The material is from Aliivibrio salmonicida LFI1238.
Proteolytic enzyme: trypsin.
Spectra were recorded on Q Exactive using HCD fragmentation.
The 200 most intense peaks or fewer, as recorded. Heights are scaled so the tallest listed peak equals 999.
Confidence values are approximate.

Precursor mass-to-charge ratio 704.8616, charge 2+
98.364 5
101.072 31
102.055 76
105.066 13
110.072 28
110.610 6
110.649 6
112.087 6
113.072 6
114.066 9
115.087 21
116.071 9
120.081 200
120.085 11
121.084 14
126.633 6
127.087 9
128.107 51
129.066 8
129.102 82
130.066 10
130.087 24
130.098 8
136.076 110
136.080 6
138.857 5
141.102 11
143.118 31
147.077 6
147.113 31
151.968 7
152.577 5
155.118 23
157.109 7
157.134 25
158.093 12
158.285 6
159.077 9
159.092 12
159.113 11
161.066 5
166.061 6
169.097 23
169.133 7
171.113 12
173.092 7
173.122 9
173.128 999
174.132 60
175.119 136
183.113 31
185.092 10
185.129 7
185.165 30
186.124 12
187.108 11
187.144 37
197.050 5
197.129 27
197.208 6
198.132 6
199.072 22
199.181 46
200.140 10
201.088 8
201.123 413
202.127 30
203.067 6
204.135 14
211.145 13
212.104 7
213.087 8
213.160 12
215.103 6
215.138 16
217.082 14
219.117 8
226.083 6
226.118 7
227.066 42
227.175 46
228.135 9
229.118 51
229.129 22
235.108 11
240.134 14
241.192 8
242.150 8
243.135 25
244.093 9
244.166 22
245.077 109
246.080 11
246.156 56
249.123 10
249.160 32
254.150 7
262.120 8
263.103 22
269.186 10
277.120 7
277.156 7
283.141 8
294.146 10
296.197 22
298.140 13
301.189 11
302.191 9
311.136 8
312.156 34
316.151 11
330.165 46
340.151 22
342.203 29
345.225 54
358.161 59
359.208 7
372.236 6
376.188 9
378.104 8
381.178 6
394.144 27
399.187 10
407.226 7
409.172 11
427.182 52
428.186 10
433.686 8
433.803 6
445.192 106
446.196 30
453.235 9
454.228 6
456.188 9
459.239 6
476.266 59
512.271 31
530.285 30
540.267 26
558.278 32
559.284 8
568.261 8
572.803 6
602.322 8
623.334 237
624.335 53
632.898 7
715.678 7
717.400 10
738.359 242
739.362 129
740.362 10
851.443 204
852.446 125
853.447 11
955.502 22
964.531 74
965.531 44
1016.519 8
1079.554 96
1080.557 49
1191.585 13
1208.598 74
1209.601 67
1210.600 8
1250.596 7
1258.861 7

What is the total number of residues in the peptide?
Number of residues: 12.

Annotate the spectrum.
175.119: y1; 246.156: y2; 345.225: y3; 476.266: y4; 623.334: y5; 738.359: y6; 851.443: y7; 964.531: y8; 1079.554: y9; 1208.598: y10; 201.123: b2; 330.165: b3; 445.192: b4; 558.278: b5; 157.109: y1-H2O; 158.093: y1-NH3; 229.129: y2-NH3; 459.239: y4-NH3; 183.113: b2-H2O; 312.156: b3-H2O; 427.182: b4-H2O; 540.267: b5-H2O; 173.128: a2; 530.285: a5; 143.118: int. VA-CO; 171.113: int. VA; 199.181: int. LI-CO; 215.138: int. IE-CO; 217.082: int. ED-CO; 227.066: int. ED-H2O; 227.175: int. LI; 229.118: int. DL; 235.108: int. DF-CO; 243.135: int. IE; 245.077: int. ED; 263.103: int. DF; 340.151: int. IED-H2O; 342.203: int. DLI; 358.161: int. IED; 376.188: int. IDF; 394.144: int. DFM; 102.055: immonium E; 112.087: immonium R-NH3; 120.081: immonium F; 121.084: immonium F 13C; 174.132: a2 13C; 202.127: b2 13C; 246.080: int. ED 13C; 428.186: b4-H2O 13C; 446.196: b4 13C; 559.284: b5 13C; 624.335: y5 13C; 739.362: y6 13C; 740.362: y6 13C2; 852.446: y7 13C; 853.447: y7 13C2; 965.531: y8 13C; 1080.557: y9 13C; 1209.601: y10 13C; 1210.600: y10 13C2

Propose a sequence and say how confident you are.
SIEDLIDFMVAR
Conf.: confident, 99%
Lower-ranked matches: none found

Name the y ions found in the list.
y1, y2, y3, y4, y5, y6, y7, y8, y9 and y10.

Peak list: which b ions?
b2, b3, b4 and b5.